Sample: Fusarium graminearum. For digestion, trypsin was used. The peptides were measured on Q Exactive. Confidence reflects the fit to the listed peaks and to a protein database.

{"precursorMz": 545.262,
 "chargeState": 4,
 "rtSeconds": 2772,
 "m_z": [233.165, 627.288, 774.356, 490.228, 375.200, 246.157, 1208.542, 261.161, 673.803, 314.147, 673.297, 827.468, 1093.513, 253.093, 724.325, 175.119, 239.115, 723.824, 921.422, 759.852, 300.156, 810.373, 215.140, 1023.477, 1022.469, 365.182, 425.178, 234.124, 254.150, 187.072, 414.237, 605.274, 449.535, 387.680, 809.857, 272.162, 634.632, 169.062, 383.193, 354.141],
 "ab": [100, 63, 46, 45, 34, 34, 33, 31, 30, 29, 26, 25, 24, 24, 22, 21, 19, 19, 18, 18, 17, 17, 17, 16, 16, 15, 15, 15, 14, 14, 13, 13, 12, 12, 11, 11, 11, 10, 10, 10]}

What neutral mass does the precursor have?
Applying (m/z − 1.00728) × 4 yields 2177.019 Da.

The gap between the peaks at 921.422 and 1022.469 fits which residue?
The observed gap, 101.047, agrees with the residue mass of threonine (T), 101.048.

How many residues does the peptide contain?
Residues: 19.

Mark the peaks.
mz,ion
175.12,y1 +R
246.16,y2 +A
375.20,y3 +E
490.23,y4 +D
627.29,y5 +H
314.15,y5^2
774.36,y6 +F
387.68,y6^2
921.42,y7 +F
1022.47,y8 +T
1093.51,y9 +A
1208.54,y10 +D
673.30,y11^2 +H
723.82,y12^2 +T
809.86,y14^2 +TA
261.16,b2 +FL
233.17,a2
169.06,internal EG-H2O
187.07,internal EG
215.14,internal LT
239.12,internal TH
253.09,internal HD
254.15,internal GLT-H2O
272.16,internal GLT
300.16,internal LEG
354.14,internal THD
425.18,internal ATHD
673.80,y11^2 iso1
724.33,y12^2 iso1
1023.48,y8 iso1

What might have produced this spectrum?
FLEGLTATHDATFFHDEAR
P(correct): 99%

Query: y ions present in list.
y1, y2, y3, y4, y5, y6, y7, y8, y9, y10, y11, y12 and y14.

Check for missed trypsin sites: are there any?
Missed sites: 0.

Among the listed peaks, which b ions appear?
b2.

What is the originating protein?
Uncharacterized protein (FUG_LOCUS826, A0A4V6J935, Gibberella zeae), residues 202 to 220; number of other genes with the same peptide: 1.